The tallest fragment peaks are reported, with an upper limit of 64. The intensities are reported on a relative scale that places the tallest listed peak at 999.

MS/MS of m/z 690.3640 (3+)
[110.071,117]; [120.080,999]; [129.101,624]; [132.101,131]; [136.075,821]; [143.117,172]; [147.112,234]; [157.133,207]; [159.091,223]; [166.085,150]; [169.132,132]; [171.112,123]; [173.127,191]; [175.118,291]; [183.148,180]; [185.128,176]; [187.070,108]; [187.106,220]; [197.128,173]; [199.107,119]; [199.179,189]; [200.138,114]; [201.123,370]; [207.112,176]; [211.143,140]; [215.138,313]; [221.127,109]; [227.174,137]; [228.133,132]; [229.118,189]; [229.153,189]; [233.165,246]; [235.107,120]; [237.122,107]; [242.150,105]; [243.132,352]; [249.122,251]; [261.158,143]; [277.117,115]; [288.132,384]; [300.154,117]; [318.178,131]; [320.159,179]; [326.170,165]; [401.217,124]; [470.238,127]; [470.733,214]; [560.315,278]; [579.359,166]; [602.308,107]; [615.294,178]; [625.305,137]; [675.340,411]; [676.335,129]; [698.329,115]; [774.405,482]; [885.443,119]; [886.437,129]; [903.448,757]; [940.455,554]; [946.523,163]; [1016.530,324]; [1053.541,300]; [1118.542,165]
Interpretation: LEKEDPIDILEVDNTAVR
Est. probability: 75%
Other possibilities: LEKEDPLDILEVDNTAVR - 25%
The I/L forms fit the peaks equally well.
Fragment matches for the leading candidate: {"y1": 175.12, "a2": 215.14, "b2": 243.13, "int. DPI": 326.17, "b8++": 470.73, "y5": 560.32, "b5": 615.29, "y6": 675.34, "y7": 774.41, "y8-H2O": 885.44, "y8": 903.45, "b8": 940.46, "y9": 1016.53, "b9": 1053.54}

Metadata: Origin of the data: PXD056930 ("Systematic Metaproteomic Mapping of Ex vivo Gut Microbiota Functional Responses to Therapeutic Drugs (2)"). Ex vivo fecal microbiota cultured with drugs; proteins trypsin-digested; label-free nanoLC-MS/MS on C18 tip column, 1 h gradient, Orbitrap Exploris 480, DDA top-15 HCD. Experimental condition: organism: human gut metagenome; material: feces (ex vivo cultured gut microbiota). Protease used: trypsin. Fragmentation: HCD; instrument: Orbitrap Exploris 480.